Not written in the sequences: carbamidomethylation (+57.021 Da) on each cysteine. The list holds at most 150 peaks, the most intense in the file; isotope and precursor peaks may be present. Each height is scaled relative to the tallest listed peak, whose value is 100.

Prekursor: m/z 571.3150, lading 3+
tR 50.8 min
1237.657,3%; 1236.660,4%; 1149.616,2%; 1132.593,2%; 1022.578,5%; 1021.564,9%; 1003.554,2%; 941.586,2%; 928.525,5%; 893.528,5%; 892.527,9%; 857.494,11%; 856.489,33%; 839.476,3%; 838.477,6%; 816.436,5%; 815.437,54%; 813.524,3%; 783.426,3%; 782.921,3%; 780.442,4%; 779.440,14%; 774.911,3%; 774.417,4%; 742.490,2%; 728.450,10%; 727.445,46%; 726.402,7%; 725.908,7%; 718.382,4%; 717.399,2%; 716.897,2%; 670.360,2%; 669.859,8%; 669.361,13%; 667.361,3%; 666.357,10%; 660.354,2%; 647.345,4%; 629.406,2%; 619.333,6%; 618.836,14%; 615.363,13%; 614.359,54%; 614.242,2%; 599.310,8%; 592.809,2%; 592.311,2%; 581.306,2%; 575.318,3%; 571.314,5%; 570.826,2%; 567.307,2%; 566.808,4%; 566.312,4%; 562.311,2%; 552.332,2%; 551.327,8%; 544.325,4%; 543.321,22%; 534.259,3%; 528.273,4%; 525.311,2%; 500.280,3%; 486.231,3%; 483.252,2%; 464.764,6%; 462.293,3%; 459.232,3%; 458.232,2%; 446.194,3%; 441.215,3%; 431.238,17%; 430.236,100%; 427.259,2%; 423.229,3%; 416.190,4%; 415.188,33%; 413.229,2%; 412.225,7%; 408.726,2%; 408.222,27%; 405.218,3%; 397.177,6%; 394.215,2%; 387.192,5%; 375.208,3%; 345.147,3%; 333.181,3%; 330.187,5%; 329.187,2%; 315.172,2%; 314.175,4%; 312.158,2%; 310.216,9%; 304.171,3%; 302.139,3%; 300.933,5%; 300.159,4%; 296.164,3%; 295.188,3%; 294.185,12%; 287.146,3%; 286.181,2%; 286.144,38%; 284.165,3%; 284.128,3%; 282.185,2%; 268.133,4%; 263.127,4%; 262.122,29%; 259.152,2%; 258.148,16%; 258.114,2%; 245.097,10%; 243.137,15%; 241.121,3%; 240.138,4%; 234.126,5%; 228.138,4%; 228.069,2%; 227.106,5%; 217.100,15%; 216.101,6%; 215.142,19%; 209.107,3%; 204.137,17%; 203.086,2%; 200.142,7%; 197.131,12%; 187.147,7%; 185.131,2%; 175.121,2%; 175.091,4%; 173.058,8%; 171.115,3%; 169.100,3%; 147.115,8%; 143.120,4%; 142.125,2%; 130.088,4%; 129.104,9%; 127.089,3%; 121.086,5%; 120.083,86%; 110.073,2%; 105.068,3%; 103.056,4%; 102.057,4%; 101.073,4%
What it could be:
1) FNLTSQEILDKEFK (90%)
Formula: C78H122N18O25 | Calculated mass: 1710.8829 Da | Explained intensity: 40% | Cleavages seen: 13 of 13 | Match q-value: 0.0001 | Organism: Brochothrix thermosphacta | Measured neutral mass: 1710.923 Da | Order taken from the database: none
Peak labels:
mz,ion
147.115,y1
294.185,y2
423.229,y3
551.327,y4
666.357,y5
779.440,y6
892.527,y7
1021.564,y8
575.318,y9²⁺
1236.660,y10
618.836,y10²⁺
669.361,y11²⁺
725.908,y12²⁺
782.921,y13²⁺
262.122,b2
375.208,b3
129.104,y1-H2O
130.088,y1-NH3
405.218,y3-H2O
1003.554,y8-H2O
1132.593,y9-NH3
566.312,y9-H2O²⁺
566.808,y9-NH3²⁺
660.354,y11-H2O²⁺
716.897,y12-H2O²⁺
774.417,y13-NH3²⁺
245.097,b2-NH3
459.232,b4-NH3
234.126,a2
329.187,internal NLT
345.147,internal SQE
430.236,internal LTSQ
446.194,internal TSQE
458.232,internal SQEI
101.073,Q immonium
102.057,E immonium
120.083,F immonium
121.086,F immonium M+1
263.127,b2 M+1
295.188,y2 M+1
431.238,internal LTSQ M+1
552.332,y4 M+1
567.307,y9-NH3²⁺ M+1
619.333,y10²⁺ M+1
667.361,y5 M+1
669.859,y11²⁺ M+1
670.360,y11²⁺ M+2
717.399,y12-H2O²⁺ M+1
774.911,y13-NH3²⁺ M+1
780.442,y6 M+1
783.426,y13²⁺ M+1
893.528,y7 M+1
1237.657,y10 M+1

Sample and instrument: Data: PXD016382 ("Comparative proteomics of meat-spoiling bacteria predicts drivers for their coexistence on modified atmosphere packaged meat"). Experimental condition: material: bacterial cells; medium: meat simulation medium; time: exponential growth phase. Enzyme used for proteolysis: trypsin. The measurements used Q Exactive HF-X as the mass spectrometer and HCD for fragmentation.